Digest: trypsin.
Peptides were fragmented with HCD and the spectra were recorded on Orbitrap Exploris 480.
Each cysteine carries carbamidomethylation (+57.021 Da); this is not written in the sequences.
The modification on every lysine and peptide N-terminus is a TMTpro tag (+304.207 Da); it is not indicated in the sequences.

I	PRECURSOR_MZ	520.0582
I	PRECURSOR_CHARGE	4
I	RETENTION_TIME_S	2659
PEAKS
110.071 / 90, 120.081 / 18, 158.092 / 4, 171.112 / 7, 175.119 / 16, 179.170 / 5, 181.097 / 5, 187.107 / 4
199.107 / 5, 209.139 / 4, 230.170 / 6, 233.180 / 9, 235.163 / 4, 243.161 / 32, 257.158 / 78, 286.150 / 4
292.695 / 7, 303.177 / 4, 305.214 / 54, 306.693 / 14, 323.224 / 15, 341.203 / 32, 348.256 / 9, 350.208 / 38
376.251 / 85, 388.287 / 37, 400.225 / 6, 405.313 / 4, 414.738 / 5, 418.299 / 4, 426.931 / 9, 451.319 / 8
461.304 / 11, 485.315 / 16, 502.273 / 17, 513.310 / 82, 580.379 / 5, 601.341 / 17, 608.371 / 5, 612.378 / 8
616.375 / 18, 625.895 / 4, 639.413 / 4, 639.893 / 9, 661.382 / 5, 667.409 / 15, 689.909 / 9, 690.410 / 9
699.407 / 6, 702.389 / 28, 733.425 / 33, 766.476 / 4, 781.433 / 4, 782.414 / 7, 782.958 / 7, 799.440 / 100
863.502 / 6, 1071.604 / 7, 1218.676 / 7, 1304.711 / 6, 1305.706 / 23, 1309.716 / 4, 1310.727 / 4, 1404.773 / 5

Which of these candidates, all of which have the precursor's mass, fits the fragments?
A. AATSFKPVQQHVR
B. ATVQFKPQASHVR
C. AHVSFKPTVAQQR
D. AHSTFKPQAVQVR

Answer: C
Matched b and y ions per candidate: 2 for A, 2 for B, 20 for C and 5 for D.

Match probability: 0.99
What each peak is:
* 110.07 = Imm-H
* 120.08 = Imm-F
* 158.09 = y1-NH3
* 171.11 = int VA
* 175.12 = y1
* 181.10 = int PT-H2O
* 187.11 = int VS
* 199.11 = int PT
* 257.16 = b2++
* 286.15 = y2-NH3
* 303.18 = y2
* 305.21 = whole tag
* 306.69 = b3++
* 341.20 = b4-H2O++
* 348.26 = a1
* 350.21 = b4++
* 376.25 = b1
* 400.23 = y7++
* 414.74 = b5-H2O++
* 426.93 = b6+++
* 485.32 = a2
* 502.27 = y4
* 513.31 = b2
* 580.38 = int FK
* 601.34 = y5
* 612.38 = b3
* 616.38 = y8++
* 639.89 = b6++
* 667.41 = int SFK
* 689.91 = y9++
* 690.41 = y9++ iso1
* 699.41 = b4
* 702.39 = y6
* 733.43 = y10++
* 766.48 = int VSFK
* 781.43 = y7-H2O
* 782.41 = y7-NH3
* 782.96 = y11++
* 799.44 = y7